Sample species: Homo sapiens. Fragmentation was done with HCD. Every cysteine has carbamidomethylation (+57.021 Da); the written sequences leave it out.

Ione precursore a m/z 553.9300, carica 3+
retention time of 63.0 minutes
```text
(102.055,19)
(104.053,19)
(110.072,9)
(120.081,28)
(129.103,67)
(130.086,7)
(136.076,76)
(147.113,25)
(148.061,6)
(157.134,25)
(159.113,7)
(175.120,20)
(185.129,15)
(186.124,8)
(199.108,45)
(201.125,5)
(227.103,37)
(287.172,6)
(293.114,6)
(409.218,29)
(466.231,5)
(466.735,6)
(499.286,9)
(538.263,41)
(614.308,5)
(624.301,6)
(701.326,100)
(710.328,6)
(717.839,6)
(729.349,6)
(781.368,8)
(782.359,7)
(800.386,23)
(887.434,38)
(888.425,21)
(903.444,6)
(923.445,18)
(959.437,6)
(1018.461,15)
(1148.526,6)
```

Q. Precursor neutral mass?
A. Mass (neutral) 1658.768 Da, computed as (m/z − 1.00728) × 3.

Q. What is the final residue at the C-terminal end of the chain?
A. Arginine (R)

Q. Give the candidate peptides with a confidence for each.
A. PETGKEMSVYEAYR
Confidence: confident, 99%

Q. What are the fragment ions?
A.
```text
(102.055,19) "Imm-E"
(104.053,19) "Imm-M"
(110.072,9) "?"
(120.081,28) "?"
(129.103,67) "?"
(130.086,7) "?"
(136.076,76) "Imm-Y"
(147.113,25) "?"
(148.061,6) "?"
(157.134,25) "?"
(159.113,7) "?"
(175.120,20) "y1"
(185.129,15) "?"
(186.124,8) "internal GK"
(199.108,45) "a2"
(201.125,5) "?"
(227.103,37) "b2"
(287.172,6) "internal TGK"
(293.114,6) "internal YE"
(409.218,29) "y3"
(466.231,5) "?"
(466.735,6) "?"
(499.286,9) "?"
(538.263,41) "y4"
(614.308,5) "?"
(624.301,6) "b6-H2O"
(701.326,100) "y5"
(710.328,6) "?"
(717.839,6) "?"
(729.349,6) "?"
(781.368,8) "?"
(782.359,7) "?"
(800.386,23) "y6"
(887.434,38) "y7"
(888.425,21) "?"
(903.444,6) "?"
(923.445,18) "?"
(959.437,6) "b9"
(1018.461,15) "y8"
(1148.526,6) "?"
```

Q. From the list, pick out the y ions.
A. y1, y3, y4, y5, y6, y7 and y8.

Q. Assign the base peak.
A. Ion y5 is the peak at m/z 701.326: the last 5 residues (YEAYR), charge 1+.

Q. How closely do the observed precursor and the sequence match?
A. m/z (calc) = 553.9276; error = +4.3 ppm.